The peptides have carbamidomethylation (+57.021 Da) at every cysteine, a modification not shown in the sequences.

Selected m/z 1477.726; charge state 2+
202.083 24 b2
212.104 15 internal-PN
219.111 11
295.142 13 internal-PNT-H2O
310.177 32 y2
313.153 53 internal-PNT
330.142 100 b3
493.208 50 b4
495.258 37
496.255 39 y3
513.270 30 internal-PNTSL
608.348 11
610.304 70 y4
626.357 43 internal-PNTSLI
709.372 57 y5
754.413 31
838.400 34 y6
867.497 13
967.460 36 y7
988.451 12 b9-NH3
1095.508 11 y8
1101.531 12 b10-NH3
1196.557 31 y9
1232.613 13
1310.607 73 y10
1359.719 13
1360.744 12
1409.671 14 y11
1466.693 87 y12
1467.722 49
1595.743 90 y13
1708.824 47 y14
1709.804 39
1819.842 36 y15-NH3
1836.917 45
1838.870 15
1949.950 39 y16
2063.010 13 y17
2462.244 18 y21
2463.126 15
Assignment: SNQYPNTSLIQIEGVNTQEEVNWYK
Probability correct: 0.99
Could also be: n/a
Matched intensity: 78%; From protein: Large ribosomal subunit protein eL33z (RPL35AB, Q9FZH0); Neutral mass: 2953.437 Da

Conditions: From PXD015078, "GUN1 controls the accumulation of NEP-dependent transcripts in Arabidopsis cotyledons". The sample was prepared from Arabidopsis thaliana. Experimental condition: strain: Col-0; genotype: wild type; material: seedlings (cotyledons); treatment: lincomycin; time: 6 days after sowing; extract: soluble protein fraction. The digesting enzyme was trypsin. Spectra were acquired on Q Exactive.